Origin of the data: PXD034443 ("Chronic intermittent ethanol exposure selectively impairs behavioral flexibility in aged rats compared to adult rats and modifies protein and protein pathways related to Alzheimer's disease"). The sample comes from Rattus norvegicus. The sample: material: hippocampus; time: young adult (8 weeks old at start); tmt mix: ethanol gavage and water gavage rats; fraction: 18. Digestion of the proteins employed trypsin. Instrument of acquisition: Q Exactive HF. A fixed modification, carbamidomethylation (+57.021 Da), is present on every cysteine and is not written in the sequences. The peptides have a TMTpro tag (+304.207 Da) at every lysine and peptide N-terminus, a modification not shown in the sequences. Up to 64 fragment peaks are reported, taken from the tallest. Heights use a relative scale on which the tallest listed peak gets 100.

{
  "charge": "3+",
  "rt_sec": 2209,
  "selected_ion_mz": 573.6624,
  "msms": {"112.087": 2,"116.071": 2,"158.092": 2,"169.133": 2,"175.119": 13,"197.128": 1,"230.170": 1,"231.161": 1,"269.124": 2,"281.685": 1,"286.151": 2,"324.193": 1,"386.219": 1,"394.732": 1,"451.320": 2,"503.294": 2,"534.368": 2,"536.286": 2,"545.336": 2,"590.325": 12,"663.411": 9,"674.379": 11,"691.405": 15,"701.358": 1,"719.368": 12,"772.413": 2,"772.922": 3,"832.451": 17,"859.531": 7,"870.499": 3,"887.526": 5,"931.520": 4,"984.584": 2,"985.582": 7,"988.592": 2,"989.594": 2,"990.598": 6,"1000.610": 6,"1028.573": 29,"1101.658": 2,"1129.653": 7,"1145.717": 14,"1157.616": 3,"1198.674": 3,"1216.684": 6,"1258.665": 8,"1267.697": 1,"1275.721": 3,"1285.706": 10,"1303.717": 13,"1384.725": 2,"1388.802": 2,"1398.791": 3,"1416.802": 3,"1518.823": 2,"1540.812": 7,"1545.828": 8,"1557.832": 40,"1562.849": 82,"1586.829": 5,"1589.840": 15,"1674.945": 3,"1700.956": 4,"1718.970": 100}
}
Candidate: RTEPVLESSLQR
Posterior probability: 0.99
PTMs: only the fixed ones; Molecular formula: C67[13C]7H128N20[15N]2O24; Theoretical neutral mass: 1717.9647 Da; Precursor error: +0.4 ppm; Matched intensity: 60%; Backbone bonds with an ion: 11 of 11; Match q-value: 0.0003; From protein: non-specific serine/threonine protein kinase (Tnik, A0A0G2K490); Location: 713-724; Order taken from the database: none
Peaks accounted for: 112.087 is immonium R-NH3, 158.092 is y1-NH3, 175.119 is y1, 231.161 is b1++, 281.685 is b2++, 286.151 is y2-NH3, 386.219 is b4-NH3++, 394.732 is b4++, 503.294 is y4, 534.368 is a2, 545.336 is b2-NH3, 590.325 is y5, 663.411 is a3, 674.379 is b3-NH3, 691.405 is b3, 701.358 is y6-H2O, 719.368 is y6, 832.451 is y7, 859.531 is a5, 870.499 is b5-NH3, 887.526 is b5, 931.520 is y8, 1000.610 is b6, 1028.573 is y9, 1101.658 is a7, 1129.653 is b7, 1157.616 is y10, 1198.674 is b8-H2O, 1216.684 is b8, 1258.665 is y11, 1275.721 is a9, 1285.706 is b9-H2O, 1303.717 is b9, 1388.802 is a10, 1398.791 is b10-H2O, 1416.802 is b10, 1718.970 is precursor